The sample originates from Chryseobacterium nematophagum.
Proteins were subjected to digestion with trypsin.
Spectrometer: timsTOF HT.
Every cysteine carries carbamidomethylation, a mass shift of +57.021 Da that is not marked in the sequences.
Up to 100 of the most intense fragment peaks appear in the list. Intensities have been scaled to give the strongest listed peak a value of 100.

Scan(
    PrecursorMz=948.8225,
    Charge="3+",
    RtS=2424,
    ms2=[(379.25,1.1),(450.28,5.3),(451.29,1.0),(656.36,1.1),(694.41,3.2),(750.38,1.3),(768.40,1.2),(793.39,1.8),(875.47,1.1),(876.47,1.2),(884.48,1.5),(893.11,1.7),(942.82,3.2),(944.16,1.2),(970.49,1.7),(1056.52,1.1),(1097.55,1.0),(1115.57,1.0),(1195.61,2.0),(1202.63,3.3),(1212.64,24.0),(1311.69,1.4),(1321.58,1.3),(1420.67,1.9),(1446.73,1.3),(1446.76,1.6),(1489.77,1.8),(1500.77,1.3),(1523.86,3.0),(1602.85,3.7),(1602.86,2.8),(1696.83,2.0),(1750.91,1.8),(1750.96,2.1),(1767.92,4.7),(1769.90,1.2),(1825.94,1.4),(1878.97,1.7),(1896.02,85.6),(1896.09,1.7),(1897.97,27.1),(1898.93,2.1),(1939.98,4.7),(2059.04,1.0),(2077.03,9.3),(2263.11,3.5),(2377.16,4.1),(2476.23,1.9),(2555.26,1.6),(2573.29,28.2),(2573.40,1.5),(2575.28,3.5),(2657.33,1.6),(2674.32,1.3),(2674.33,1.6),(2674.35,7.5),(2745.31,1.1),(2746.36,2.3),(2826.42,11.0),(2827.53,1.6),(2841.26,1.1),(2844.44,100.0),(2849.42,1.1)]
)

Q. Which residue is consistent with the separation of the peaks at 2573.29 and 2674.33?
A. Gap: 101.04 | Match: threonine (T) | Residue mass: 101.05

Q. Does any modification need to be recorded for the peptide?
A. The answer is no.

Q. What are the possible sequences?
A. VATPVNWHDGEDVIVPPAVSTEEARR
Posterior probability: 99%
Other contenders: none

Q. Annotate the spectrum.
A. 1115.57 [y10] | 1212.64 [y11] | 1311.69 [y12] | 656.36 [y12^2+] | 1523.86 [y14] | 1767.92 [y16] | 884.48 [y16^2+] | 1939.98 [y18] | 970.49 [y18^2+] | 2077.03 [y19] | 2263.11 [y20] | 2377.16 [y21] | 2476.23 [y22] | 2573.29 [y23] | 2674.33 [y24] | 768.40 [b7] | 1321.58 [b12] | 1420.67 [b13] | 1897.97 [b18] | 1195.61 [y11-NH3] | 1750.91 [y16-NH3] | 875.47 [y16-H2O^2+] | 2059.04 [y19-H2O] | 2555.26 [y23-H2O] | 2657.33 [y24-NH3] | 750.38 [b7-H2O] | 942.82 [precursor-H2O^3+] | 2844.44 [precursor]
Likely co-fragmented peptide: KHLAPFPPSSPCVALFK/2 at m/z 948.52, with 379.25 [b3] | 450.28 [b4] | 694.41 [b6] | 1202.63 [y11] | 1446.76 [y13] | 1489.77 [b14] | 1602.85 [b15]